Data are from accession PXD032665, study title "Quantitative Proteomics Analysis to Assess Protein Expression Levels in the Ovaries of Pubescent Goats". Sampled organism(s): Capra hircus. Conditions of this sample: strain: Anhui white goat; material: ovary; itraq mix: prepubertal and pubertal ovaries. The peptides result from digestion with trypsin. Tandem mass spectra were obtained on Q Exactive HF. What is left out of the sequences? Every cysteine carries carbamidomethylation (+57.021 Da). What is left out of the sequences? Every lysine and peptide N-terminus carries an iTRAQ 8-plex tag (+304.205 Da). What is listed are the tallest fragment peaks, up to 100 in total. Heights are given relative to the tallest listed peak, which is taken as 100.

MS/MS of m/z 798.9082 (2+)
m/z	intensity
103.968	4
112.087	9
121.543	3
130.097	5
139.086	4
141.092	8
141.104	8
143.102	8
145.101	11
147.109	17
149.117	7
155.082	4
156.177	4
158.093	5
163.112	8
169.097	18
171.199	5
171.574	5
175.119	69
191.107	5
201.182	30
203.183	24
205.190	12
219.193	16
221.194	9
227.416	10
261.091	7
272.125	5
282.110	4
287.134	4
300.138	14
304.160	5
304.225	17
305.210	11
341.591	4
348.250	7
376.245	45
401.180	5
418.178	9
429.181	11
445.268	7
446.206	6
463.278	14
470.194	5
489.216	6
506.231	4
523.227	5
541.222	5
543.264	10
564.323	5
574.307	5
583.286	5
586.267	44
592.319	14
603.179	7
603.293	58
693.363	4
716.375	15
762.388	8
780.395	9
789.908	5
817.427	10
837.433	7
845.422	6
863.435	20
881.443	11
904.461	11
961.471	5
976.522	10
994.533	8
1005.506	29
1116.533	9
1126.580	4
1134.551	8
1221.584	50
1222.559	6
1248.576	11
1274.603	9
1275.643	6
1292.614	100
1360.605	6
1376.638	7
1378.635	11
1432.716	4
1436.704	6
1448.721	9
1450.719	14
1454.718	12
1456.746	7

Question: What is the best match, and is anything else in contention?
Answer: ASETSTIPAMER (very high)

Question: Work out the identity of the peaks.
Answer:
Imm-R-NH3	112.087
y1-NH3	158.093
int. PA	169.097
y1	175.119
int. ME	261.091
y2-NH3	287.134
int. PAM	300.138
y2	304.160
whole tag	305.210
a1	348.250
b1	376.245
y3-NH3	418.178
int. PAME	429.181
b2-H2O	445.268
b2	463.278
y4-NH3	489.216
y4	506.231
a3	564.323
b3-H2O	574.307
y5-NH3	586.267
b3	592.319
y5	603.293
b4	693.363
y6	716.375
b5-H2O	762.388
b5	780.395
precursor-H2O 2+	789.908
y7	817.427
b6-H2O	863.435
b6	881.443
y8	904.461
b7-H2O	976.522
b7	994.533
y9	1005.506
y10-H2O	1116.533
y10	1134.551
y11	1221.584
b10-H2O	1275.643